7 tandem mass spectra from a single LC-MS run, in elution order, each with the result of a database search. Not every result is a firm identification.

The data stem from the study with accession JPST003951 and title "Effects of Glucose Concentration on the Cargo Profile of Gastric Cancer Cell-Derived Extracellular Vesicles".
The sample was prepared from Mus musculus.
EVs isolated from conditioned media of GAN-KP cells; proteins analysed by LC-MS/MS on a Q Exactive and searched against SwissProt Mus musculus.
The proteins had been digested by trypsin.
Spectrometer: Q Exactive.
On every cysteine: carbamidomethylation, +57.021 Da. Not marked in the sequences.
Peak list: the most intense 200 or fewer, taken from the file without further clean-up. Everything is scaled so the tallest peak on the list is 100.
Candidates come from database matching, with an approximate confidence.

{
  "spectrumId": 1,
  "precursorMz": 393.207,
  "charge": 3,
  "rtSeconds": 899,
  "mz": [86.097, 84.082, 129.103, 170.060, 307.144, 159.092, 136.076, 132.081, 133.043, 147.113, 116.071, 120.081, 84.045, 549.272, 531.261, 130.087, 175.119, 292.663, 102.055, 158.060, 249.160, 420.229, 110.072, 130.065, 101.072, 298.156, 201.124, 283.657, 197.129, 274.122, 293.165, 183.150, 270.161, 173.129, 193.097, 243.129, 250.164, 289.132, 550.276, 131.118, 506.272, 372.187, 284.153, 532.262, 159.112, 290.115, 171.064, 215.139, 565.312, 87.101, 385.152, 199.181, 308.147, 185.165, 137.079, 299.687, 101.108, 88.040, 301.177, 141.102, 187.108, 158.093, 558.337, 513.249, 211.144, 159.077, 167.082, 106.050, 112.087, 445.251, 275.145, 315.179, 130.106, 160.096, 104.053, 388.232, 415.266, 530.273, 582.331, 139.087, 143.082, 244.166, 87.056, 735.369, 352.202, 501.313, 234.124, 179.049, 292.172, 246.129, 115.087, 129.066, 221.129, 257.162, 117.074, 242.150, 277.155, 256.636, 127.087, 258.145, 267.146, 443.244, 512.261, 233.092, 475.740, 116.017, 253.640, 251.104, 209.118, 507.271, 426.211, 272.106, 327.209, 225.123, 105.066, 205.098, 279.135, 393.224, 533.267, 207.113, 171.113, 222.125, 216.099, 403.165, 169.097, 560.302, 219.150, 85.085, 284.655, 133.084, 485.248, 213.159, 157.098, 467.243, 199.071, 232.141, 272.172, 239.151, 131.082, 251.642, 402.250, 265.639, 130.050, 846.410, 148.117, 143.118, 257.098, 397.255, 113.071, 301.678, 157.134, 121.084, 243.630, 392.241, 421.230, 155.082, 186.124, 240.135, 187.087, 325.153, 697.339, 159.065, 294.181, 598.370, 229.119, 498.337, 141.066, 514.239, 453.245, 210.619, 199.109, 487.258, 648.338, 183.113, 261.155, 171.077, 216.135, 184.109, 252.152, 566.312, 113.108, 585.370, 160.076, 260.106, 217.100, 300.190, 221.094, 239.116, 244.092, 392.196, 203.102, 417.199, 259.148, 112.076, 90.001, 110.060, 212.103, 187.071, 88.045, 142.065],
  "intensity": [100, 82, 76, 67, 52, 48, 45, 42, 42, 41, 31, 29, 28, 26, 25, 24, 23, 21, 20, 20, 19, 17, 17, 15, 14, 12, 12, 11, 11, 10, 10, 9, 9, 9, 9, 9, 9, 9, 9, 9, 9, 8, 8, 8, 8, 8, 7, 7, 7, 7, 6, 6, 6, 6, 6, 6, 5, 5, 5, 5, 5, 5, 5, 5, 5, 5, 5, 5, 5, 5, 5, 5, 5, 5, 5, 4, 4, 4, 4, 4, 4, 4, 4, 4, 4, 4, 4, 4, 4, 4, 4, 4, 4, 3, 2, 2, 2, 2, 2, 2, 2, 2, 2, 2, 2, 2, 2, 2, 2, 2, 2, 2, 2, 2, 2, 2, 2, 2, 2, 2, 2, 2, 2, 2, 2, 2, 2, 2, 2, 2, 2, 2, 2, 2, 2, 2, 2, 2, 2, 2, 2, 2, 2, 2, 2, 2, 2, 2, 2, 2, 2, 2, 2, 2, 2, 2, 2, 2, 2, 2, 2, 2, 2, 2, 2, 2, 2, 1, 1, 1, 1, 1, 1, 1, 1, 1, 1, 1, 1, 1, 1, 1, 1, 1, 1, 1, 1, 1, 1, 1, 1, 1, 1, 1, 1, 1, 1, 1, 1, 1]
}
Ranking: {"WKQSVELCK": "almost certain"}
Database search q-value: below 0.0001
Neutral mass: 1176.599 Da
Annotated peaks: immonium L/I = 86.097, immonium K-17 = 84.082, y1-18 = 129.103, y2 = 307.144, immonium W = 159.092, immonium C(cam) = 133.043, y1 = 147.113, immonium E-18 = 84.045, y4 = 549.272, y4-18 = 531.261, y1-17 = 130.087, immonium E = 102.055, y3 = 420.229, immonium Q = 101.072, b2-17 = 298.156, y2-18 = 289.132, y4 isotope = 550.276, y4-18 isotope = 532.262, y2-17 = 290.115, immonium L/I isotope = 87.101, int(ELC-18) = 385.152, y2 isotope = 308.147, immonium K = 101.108, b2^2 = 158.093, b4-17 = 513.249, b2 = 315.179, immonium W isotope = 160.096, b4 = 530.273, y6 = 735.369, b4-18^2 = 256.636, b3 = 443.244, b4-18 = 512.261, b3-17 = 426.211, y4-18 2nd isotope = 533.267, b3^2 = 222.125, int(ELC) = 403.165, immonium K-17 isotope = 85.085, b4^2 = 265.639, y7-17 = 846.410, y1 isotope = 148.117, y3 isotope = 421.230, y3^2 = 210.619, y8-18^2 = 487.258, y5 = 648.338

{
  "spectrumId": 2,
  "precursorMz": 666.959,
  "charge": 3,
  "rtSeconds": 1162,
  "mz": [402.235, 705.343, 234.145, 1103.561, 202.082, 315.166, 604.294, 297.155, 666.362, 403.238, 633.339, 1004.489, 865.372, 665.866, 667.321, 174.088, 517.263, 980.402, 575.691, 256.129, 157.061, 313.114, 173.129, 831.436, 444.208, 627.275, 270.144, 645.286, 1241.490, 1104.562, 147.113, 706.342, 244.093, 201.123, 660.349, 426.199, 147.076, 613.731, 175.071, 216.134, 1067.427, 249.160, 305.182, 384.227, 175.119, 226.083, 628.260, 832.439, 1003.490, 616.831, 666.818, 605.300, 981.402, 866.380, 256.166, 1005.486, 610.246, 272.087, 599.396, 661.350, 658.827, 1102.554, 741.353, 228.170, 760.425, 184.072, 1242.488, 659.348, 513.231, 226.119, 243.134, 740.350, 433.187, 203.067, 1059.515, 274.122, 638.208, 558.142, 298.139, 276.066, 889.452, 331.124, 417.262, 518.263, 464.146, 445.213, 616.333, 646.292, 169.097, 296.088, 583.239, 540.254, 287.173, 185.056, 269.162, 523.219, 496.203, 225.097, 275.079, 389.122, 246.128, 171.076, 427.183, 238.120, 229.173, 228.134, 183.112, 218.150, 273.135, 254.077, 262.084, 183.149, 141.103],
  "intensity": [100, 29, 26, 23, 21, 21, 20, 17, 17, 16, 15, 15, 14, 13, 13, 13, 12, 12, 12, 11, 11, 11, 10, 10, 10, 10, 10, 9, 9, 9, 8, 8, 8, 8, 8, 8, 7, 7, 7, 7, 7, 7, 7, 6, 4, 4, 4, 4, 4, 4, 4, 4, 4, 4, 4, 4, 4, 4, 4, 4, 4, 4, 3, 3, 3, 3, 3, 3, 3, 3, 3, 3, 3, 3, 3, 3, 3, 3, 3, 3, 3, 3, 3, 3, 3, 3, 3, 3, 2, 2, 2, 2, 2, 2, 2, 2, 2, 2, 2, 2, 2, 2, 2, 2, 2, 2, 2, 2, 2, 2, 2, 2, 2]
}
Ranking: {"NSIENSLSSSDCTSDPASK": "almost certain"}
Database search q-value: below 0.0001
Source protein: Prominin-1 (Prom1, O54990)
Neutral mass: 1997.855 Da
Annotated peaks: y4 = 402.235, y7 = 705.343, y2 = 234.145, b2 = 202.082, b3 = 315.166, y6 = 604.294, b3-18 = 297.155, y4 isotope = 403.238, y8 = 865.372, a2 = 174.088, y5 = 517.263, y9 = 980.402, int(PAS) = 256.129, int(SS-18) = 157.061, int(ENS-18) = 313.114, int(SI-28) = 173.129, b4 = 444.208, b6-18 = 627.275, b6 = 645.286, y12 = 1241.490, y1 = 147.113, y7 isotope = 706.342, int(EN) = 244.093, int(SI) = 201.123, b4-18 = 426.199, int(SS-28) = 147.076, int(SS) = 175.071, y2-18 = 216.134, y10 = 1067.427, y3 = 305.182, y4-18 = 384.227, int(EN-18) = 226.083, b6-17 = 628.260, y6 isotope = 605.300, y9 isotope = 981.402, y8 isotope = 866.380, b2-18 = 184.072, y12 isotope = 1242.488, int(IE) = 243.134, b7-18 = 740.350, y8^2 = 433.187, int(SD) = 203.067, b3-17 = 298.139, int(DC) = 276.066, int(ENS) = 331.124, y5 isotope = 518.263, int(SDCT) = 464.146, b4 isotope = 445.213, b6 isotope = 646.292, int(PA) = 169.097, a3 = 287.173, b2-17 = 185.056, b4-17 = 427.183, int(PAS-18) = 238.120, int(SI-18) = 183.112, int(CT) = 262.084, int(PA-28) = 141.103

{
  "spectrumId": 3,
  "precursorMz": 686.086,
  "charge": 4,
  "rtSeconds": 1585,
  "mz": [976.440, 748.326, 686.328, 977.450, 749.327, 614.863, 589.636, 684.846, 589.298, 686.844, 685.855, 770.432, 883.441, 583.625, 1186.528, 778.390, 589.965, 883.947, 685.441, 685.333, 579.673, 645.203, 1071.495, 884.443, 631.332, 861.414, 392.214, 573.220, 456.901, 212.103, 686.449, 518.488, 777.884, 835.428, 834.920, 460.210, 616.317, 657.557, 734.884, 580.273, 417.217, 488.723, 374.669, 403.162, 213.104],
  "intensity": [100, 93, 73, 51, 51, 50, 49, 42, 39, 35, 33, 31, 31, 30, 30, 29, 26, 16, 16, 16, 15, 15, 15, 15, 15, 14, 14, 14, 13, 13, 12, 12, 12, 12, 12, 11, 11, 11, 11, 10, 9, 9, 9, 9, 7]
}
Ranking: {"FRAEEDIDPNSVHSVPRGDLDGSTK": "highly likely"}
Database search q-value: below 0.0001
Source protein: Fibulin-2 (Fbln2, P37889)
Neutral mass: 2740.315 Da
Annotated peaks: b8 = 976.440, b6 = 748.326, b8 isotope = 977.450, b6 isotope = 749.327, y17^3 isotope = 589.636, y17^3 = 589.298, y17^2 = 883.441, y17^2 isotope = 883.947, y17^2 2nd isotope = 884.443, b7 = 861.414, y4 = 392.214, y13^3 = 456.901, int(PN) = 212.103, y16^2 isotope = 835.428, y16^2 = 834.920, y12^2 = 616.317, b8^2 = 488.723, b6^2 = 374.669

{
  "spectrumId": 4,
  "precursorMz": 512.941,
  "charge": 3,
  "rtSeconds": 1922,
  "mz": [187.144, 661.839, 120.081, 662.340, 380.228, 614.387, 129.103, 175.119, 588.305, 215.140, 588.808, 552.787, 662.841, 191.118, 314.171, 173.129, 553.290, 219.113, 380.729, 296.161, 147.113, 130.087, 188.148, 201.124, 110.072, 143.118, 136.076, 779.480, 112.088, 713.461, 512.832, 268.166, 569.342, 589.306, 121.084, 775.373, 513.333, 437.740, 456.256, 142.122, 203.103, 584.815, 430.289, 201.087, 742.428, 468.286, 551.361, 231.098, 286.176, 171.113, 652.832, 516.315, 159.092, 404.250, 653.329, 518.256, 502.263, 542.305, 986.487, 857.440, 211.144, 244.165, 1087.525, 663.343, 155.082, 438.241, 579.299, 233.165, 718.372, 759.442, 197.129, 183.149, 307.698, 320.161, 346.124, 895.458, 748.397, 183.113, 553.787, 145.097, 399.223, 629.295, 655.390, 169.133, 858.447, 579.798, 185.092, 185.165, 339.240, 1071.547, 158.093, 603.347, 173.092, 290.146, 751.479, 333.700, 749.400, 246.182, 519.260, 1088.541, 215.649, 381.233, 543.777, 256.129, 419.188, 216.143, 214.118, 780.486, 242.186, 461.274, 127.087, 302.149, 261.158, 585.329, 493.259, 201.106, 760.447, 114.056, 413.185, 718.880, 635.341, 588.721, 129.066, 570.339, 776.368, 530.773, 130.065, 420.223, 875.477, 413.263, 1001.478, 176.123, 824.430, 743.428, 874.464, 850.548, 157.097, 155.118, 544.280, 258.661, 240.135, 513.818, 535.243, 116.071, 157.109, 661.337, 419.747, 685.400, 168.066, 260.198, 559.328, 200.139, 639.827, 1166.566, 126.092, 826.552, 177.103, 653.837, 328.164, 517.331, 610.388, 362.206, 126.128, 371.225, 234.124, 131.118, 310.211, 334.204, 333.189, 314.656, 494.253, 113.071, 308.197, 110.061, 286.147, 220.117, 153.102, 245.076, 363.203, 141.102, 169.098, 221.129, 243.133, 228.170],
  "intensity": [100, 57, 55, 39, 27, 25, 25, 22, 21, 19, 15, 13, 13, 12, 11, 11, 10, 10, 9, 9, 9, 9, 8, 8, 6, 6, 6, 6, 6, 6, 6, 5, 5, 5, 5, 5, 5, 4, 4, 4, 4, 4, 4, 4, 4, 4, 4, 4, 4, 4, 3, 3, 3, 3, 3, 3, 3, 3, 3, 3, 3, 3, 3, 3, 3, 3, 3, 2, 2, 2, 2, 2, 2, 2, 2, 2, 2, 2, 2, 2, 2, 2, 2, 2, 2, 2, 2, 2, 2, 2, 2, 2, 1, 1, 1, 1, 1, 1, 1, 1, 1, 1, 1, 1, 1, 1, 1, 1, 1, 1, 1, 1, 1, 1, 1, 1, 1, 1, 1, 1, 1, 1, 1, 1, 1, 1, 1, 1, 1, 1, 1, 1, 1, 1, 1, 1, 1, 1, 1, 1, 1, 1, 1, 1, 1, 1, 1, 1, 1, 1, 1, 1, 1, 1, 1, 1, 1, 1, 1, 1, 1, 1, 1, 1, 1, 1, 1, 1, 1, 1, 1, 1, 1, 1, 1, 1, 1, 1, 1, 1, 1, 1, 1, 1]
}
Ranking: {"TLFATEDSLEVRR": "almost certain"}
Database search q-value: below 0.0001
Source protein: Unconventional myosin-Ic (Myo1c, Q9WTI7)
Neutral mass: 1535.801 Da
Annotated peaks: a2 = 187.144, y11^2 = 661.839, immonium F = 120.081, y11^2 isotope = 662.340, y6^2 = 380.228, y1 = 175.119, y10^2 = 588.305, b2 = 215.140, y10^2 isotope = 588.808, y9^2 = 552.787, y11^2 2nd isotope = 662.841, int(FA-28) = 191.118, int(SL-28) = 173.129, y9^2 isotope = 553.290, int(FA) = 219.113, y6^2 isotope = 380.729, a2 isotope = 188.148, int(SL) = 201.124, immonium R-17 = 112.088, y10^2 2nd isotope = 589.306, immonium F isotope = 121.084, y7^2 = 437.740, int(TE-28) = 203.103, y3 = 430.289, y6-17 = 742.428, int(TE) = 231.098, y11-18^2 = 652.832, y11-18^2 isotope = 653.329, y8^2 = 502.263, y4-17 = 542.305, y8-17 = 986.487, y11^2 3rd isotope = 663.343, int(AT-18) = 155.082, y7^2 isotope = 438.241, y10-18^2 = 579.299, int(LF-28) = 233.165, y6 = 759.442, b2-18 = 197.129, int(FAT) = 320.161, int(TED) = 346.124, int(SL-18) = 183.113, y9^2 2nd isotope = 553.787, int(AT-28) = 145.097, y5-17 = 655.390, y10-18^2 isotope = 579.798, y1-17 = 158.093, int(AT) = 173.092, y3^2 = 215.649, y6^2 2nd isotope = 381.233, y9-18^2 = 543.777, b2 isotope = 216.143, int(FAT-18) = 302.149, int(LF) = 261.158, y8-18^2 = 493.259, y6 isotope = 760.447, y3-17 = 413.263, y1 isotope = 176.123, y6-17 isotope = 743.428, y9-18^2 isotope = 544.280, y1-18 = 157.109, y4 = 559.328, b3 = 362.206, y6-18^2 = 371.225, int(FA) isotope = 220.117, int(ED) = 245.076, int(LE) = 243.133

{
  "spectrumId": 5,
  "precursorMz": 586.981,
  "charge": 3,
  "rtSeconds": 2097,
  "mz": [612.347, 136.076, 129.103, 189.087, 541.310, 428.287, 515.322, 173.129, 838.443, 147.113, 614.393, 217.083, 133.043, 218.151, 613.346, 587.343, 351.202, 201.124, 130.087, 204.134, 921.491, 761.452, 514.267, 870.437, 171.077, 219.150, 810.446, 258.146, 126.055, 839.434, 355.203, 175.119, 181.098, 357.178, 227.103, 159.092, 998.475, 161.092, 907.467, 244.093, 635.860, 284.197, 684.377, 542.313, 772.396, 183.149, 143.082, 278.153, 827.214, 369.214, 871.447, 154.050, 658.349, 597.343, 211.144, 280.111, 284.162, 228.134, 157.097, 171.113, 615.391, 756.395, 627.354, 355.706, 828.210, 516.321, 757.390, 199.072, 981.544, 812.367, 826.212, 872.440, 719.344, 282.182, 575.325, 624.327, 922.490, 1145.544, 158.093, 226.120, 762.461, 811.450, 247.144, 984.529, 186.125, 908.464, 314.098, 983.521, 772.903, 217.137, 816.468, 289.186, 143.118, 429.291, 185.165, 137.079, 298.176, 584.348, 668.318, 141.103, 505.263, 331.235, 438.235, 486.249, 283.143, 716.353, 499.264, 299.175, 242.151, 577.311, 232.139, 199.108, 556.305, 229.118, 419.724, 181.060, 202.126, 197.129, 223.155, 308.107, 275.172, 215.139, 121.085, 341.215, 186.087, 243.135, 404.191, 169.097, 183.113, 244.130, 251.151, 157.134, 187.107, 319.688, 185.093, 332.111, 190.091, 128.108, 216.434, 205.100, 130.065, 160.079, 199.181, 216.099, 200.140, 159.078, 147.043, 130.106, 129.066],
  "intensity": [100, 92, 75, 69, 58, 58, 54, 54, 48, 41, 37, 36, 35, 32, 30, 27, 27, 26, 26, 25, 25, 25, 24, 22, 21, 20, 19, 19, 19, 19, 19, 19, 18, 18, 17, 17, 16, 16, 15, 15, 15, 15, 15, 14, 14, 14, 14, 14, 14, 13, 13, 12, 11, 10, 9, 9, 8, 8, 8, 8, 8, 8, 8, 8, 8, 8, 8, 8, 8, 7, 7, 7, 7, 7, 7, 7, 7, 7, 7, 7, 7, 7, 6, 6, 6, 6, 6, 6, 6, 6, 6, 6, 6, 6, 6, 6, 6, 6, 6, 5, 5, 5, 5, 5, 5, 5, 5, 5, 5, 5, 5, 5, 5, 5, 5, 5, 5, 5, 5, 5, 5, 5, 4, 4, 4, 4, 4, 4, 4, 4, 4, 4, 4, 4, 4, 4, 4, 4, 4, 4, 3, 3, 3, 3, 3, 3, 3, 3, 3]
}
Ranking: {"LVRGDAPECFVSPLAK": "almost certain"}
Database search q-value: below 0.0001
Source protein: Monofunctional C1-tetrahydrofolate synthase, mitochondrial (Mthfd1l, Q3V3R1)
Neutral mass: 1757.921 Da
Annotated peaks: b6 = 612.347, y1-18 = 129.103, b5 = 541.310, y4 = 428.287, y5 = 515.322, b8 = 838.443, y1 = 147.113, y6 = 614.393, immonium C(cam) = 133.043, y2 = 218.151, b6 isotope = 613.346, y2-17 = 201.124, y1-17 = 130.087, y8 = 921.491, y7 = 761.452, a8 = 810.446, b7^2 = 355.203, b9 = 998.475, int(GDA) = 244.093, b5 isotope = 542.313, int(SPLA) = 369.214, int(VSP) = 284.162, y6 isotope = 615.391, b7^2 isotope = 355.706, y5 isotope = 516.321, int(PLA) = 282.182, y8 isotope = 922.490, b10 = 1145.544, y7 isotope = 762.461, a8 isotope = 811.450, y4 isotope = 429.291, a2 = 185.165, int(SPL) = 298.176, y3 = 331.235, b8^2 = 419.724, y2-17 isotope = 202.126, y2-18 = 200.140, y1-18 isotope = 130.106

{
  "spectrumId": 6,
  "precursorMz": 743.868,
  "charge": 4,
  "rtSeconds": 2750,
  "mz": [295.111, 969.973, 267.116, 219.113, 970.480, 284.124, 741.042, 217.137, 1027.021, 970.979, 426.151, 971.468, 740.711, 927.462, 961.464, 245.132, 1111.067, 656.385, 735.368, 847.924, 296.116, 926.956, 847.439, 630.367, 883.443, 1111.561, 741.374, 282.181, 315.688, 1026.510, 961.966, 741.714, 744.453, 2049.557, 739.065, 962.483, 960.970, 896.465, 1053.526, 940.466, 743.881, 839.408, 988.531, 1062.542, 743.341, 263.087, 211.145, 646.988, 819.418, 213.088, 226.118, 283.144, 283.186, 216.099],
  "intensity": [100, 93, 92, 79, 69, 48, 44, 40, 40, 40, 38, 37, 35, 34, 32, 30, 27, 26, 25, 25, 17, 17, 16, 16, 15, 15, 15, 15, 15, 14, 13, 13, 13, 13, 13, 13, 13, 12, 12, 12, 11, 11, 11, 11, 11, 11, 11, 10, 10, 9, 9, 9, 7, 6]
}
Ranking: {"YMMIVDPAISSAGPAGSYRPYDEGLRR": "highly likely"}
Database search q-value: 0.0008
Source protein: Lysosomal alpha-glucosidase (Gaa, P70699)
Neutral mass: 2971.443 Da
Annotated peaks: b2 = 295.111, y18^2 = 969.973, a2 = 267.116, y18^2 isotope = 970.480, int(DPA) = 284.124, y21^3 isotope = 741.042, int(MI-28) = 217.137, y18^2 2nd isotope = 970.979, b3 = 426.151, y21^3 = 740.711, y18-17^2 = 961.464, int(MI) = 245.132, b2 isotope = 296.116, y5 = 630.367, y21^3 2nd isotope = 741.374, int(PAI) = 282.181, y5^2 = 315.688, y19^2 = 1026.510, y18-17^2 isotope = 961.966, y21^3 3rd isotope = 741.714, y18-18^2 = 960.970, y20-17^2 = 1053.526, int(MM) = 263.087, y18^3 = 646.988, int(DP) = 213.088, int(AGP) = 226.118, int(SAG) = 216.099

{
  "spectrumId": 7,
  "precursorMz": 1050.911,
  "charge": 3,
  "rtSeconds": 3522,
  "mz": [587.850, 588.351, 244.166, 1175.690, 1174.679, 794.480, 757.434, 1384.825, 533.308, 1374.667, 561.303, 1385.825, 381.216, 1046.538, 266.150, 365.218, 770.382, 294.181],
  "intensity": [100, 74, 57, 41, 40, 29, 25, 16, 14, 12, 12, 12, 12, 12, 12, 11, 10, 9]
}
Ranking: {"SADTPSAPSPPPTPAPVPVPLPPSVPAPVSVPK": "about even"}
Neutral mass: 3149.711 Da
Annotated peaks: y12^2 = 587.850, y12^2 isotope = 588.351, y2 = 244.166, y12 isotope = 1175.690, y12 = 1174.679, y8 = 794.480, y14 = 1384.825, b15 = 1374.667, int(PPPTPA) = 561.303, y14 isotope = 1385.825, int(PPSV) = 381.216, int(PAP) = 266.150, int(PAPV) = 365.218, int(PVP) = 294.181